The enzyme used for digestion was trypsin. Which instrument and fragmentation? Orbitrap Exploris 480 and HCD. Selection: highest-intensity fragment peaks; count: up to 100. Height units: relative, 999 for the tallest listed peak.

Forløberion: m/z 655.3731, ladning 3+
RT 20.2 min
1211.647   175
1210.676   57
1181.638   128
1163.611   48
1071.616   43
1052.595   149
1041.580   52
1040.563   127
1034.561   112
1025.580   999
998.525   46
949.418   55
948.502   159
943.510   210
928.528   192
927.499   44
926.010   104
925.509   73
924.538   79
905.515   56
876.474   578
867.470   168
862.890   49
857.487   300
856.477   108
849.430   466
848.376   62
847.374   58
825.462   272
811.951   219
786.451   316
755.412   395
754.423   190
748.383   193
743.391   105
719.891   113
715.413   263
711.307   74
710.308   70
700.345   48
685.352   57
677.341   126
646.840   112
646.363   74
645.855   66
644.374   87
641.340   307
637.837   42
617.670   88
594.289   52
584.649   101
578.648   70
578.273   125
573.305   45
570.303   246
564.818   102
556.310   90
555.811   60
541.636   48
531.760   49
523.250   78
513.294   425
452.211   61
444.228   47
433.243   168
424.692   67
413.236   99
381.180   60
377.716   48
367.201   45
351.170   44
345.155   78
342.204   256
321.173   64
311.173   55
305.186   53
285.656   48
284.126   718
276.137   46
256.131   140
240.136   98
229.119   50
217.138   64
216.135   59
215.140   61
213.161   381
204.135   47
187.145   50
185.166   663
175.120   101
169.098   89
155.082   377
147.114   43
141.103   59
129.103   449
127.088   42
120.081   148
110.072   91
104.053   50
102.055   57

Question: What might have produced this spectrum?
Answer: LVEIAEKEGAVAIAHGATGK (almost certain)

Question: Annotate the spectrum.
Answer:
  147.114 y1 +K
  204.135 y2 +G
  305.186 y3 +T
  433.243 y5 +GA
  570.303 y6 +H
  285.656 y6++
  641.340 y7 +A
  321.173 y7++
  754.423 y8 +I
  377.716 y8++
  825.462 y9 +A
  413.236 y9++
  924.538 y10 +V
  1052.595 y12 +GA
  1181.638 y13 +E
  719.891 y15++ +EK
  755.412 y16++ +A
  811.951 y17++ +I
  541.636 y17+++
  876.474 y18++ +E
  584.649 y18+++
  926.010 y19++ +V
  617.670 y19+++
  213.161 b2 +LV
  342.204 b3 +E
  1040.563 b10
  1210.676 b12 +VA
  129.103 y1-H2O
  1163.611 y13-H2O
  646.363 y14-H2O++
  867.470 y18-H2O++
  185.166 a2
  102.055 immonium E
  110.072 immonium H
Apparently also in the isolation window: FGGTVTAVSMGGAR (2+, m/z 655.83): y1 175.120, y6 578.273, y7 677.341, y8 748.383, y9 849.430, y10 948.502